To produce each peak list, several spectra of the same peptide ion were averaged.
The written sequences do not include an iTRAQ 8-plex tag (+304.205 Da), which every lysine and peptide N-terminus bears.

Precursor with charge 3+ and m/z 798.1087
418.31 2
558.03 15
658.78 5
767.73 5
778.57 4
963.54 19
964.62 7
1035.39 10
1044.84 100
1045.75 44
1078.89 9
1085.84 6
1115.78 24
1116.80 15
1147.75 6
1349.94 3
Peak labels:
y6: 963.54
y8: 1147.75
y10: 1349.94
b9²⁺: 558.03
b11²⁺: 658.78
y6 isotope: 964.62
Plausible peptides:
1. SATAASSYAMALADVAKR, possible

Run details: The material is from Arabidopsis thaliana. Fragmentation type: CID. Fragments were measured at unit resolution, so match them within 0.5 m/z.